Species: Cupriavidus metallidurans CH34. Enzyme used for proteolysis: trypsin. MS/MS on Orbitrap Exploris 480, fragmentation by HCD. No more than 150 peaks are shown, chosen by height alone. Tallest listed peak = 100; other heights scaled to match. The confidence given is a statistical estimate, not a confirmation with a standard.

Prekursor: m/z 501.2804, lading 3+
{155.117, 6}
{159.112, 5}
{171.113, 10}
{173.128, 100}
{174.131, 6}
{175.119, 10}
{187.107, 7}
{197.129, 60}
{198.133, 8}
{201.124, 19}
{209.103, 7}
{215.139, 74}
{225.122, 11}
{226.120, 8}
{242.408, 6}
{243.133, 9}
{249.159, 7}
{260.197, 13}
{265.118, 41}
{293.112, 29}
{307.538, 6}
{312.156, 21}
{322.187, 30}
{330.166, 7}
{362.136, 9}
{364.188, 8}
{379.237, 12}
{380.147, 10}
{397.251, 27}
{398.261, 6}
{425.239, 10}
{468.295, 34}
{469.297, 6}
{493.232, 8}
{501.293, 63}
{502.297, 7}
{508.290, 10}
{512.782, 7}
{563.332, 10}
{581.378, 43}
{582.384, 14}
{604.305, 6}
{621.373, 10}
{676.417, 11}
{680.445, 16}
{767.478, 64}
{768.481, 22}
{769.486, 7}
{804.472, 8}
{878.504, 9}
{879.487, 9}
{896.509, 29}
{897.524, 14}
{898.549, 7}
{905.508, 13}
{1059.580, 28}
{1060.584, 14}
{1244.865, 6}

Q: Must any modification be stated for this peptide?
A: The answer is no.

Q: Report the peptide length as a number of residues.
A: It has 13 residues.

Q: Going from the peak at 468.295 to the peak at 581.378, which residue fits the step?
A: The spacing comes out at 113.083. That corresponds to leucine or isoleucine (L/I), residue mass 113.084.

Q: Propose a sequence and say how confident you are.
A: EISIYESVLAHLK - 0.99

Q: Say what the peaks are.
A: y_2 (260.197) | y_3 (397.251) | y_4 (468.295) | y_5 (581.378) | y_6 (680.445) | y_7 (767.478) | y_8 (896.509) | y_9 (1059.580) | b_2 (243.133) | b_3 (330.166) | y_8-H2O (878.504) | y_8-NH3 (879.487) | b_2-H2O (225.122) | b_3-H2O (312.156) | b_4-H2O (425.239) | a_2 (215.139) | int SV-CO (159.112) | int IS-CO (173.128) | int SV (187.107) | int IS (201.124) | int AH (209.103) | int YE-CO (265.118) | int YE (293.112) | int LAH (322.187) | int YES-H2O (362.136) | int SIY (364.188) | int YES (380.147) | int SIYE (493.232) | int IS-CO iso1 (174.131) | y_4 iso1 (469.297) | y_5 iso1 (582.384) | y_7 iso1 (768.481) | y_7 iso2 (769.486) | y_9 iso1 (1060.584)

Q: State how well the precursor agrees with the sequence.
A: Error +0.4 ppm vs. calculated m/z 501.2802.

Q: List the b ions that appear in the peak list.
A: b2 and b3.